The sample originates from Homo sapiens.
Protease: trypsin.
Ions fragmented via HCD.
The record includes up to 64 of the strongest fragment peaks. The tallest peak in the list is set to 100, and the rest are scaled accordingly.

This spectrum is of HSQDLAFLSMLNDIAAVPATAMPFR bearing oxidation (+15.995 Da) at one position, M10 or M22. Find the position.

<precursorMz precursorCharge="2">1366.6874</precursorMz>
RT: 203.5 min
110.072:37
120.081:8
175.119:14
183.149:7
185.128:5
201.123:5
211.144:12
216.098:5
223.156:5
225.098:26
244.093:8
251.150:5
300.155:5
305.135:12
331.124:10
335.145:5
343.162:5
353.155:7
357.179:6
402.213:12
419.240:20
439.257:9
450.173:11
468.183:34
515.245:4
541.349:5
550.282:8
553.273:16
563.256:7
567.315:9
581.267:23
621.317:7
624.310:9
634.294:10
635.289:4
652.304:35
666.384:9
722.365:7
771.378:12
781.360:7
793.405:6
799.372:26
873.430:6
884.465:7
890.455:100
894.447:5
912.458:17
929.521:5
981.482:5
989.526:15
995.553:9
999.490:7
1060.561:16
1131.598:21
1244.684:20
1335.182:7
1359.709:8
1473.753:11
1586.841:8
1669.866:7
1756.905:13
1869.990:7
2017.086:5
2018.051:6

Site assignment: M10 (HSQDLAFLSM[Oxidation]LNDIAAVPATAMPFR). Supporting ion data: y8 at 890.455, y11 at 1131.598 and y12 at 1244.684. Fit: M10, not M22.

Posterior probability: 99%
Marked peaks: 110.072: immonium H, 120.081: immonium F, 175.119: y1, 185.128: int. LA, 201.123: int. LS, 216.098: int. SQ, 225.098: b2, 244.093: int. QD, 300.155: int. DLA, 331.124: int. SQD, 335.145: b3-H2O, 343.162: int. LND, 353.155: b3, 357.179: int. QDL, 402.213: y3-NH3, 419.240: y3, 450.173: b4-H2O, 468.183: b4, 550.282: y4, 553.273: a5, 563.256: b5-H2O, 581.267: b5, 621.317: y5, 624.310: a6, 634.294: b6-H2O, 652.304: b6, 722.365: y6, 771.378: a7, 781.360: b7-H2O, 793.405: y7, 799.372: b7, 873.430: y8-NH3, 884.465: a8, 890.455: y8, 894.447: b8-H2O, 912.458: b8, 981.482: b9-H2O, 989.526: y9, 999.490: b9, 1060.561: y10, 1131.598: y11, 1244.684: y12, 1359.709: y13, 1473.753: y14, 1586.841: y15, 1669.866: y16-CH4SO, 1756.905: y17-CH4SO, 1869.990: y18-CH4SO